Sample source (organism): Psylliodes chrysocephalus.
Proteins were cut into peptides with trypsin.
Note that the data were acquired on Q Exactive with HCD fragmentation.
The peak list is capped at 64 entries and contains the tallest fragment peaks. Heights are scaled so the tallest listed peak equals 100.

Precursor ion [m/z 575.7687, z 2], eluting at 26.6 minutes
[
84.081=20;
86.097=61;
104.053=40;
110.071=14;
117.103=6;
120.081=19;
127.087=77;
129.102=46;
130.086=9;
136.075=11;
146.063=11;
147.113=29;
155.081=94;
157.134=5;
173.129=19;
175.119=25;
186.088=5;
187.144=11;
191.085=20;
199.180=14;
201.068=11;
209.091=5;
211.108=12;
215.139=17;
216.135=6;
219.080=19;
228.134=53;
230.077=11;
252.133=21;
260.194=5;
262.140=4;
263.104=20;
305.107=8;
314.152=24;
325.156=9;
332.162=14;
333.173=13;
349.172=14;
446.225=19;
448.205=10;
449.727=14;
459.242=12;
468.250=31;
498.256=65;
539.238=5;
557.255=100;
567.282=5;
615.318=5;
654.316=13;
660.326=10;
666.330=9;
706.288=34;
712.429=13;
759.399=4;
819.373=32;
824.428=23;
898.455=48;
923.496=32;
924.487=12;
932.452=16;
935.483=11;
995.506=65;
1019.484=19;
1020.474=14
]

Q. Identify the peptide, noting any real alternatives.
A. MSLIEEDGEK (prob. 0.99)

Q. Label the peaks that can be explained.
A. imm K-17 (84.081); imm L/I (86.097); imm M (104.053); y1-18 (129.102); y1-17 (130.086); y1 (147.113); a2 (191.085); b2-18 (201.068); b2 (219.080); b3-18 (314.152); b3 (332.162); y3 (333.173); y4 (448.205); y6 (706.288); y7 (819.373); y8 (932.452); y9 (1019.484)

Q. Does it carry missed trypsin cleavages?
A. No.

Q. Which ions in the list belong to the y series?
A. y1, y3, y4, y6, y7, y8 and y9.